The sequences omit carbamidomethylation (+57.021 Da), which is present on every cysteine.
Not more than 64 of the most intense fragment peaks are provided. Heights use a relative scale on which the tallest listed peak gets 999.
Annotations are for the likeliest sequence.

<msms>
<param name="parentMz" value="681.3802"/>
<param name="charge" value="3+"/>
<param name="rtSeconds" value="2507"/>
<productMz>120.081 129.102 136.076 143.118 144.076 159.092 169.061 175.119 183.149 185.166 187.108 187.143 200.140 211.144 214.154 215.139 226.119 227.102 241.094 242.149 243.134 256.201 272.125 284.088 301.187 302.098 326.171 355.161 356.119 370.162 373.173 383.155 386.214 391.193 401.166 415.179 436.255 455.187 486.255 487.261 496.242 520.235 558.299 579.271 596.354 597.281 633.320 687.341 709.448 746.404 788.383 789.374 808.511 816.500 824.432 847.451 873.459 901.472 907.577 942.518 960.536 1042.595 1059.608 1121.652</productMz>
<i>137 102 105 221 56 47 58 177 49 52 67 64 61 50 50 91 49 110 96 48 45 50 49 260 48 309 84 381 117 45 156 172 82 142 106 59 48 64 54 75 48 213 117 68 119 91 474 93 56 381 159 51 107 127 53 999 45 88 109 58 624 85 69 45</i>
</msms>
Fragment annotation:
| m/z | ion |
|---|---|
| 175.119 | y1+ |
| 788.383 | y7+ |
| 816.500 | b8+ |
| 558.299 | y5+ |
| 687.341 | y6+ |
| 901.472 | y8+ |
| 1042.595 | b10+ |
| 386.214 | y3+ |
| 487.261 | y4+ |
| 211.144 | b2+ |
| 183.149 | a2+ |
| 436.255 | b4+ |
Match: LPQPLPAVPEVLTEATPNR, probability 90%
Modifications: none
Chemical formula: C92H152N24O28
Bond coverage: 11 of 18
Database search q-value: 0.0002

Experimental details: Organism(s): Equus caballus. Experimental condition: material: embryo (conceptus). Peptides were produced with trypsin as the protease. Acquisition details: instrument Q Exactive HF, fragmentation HCD.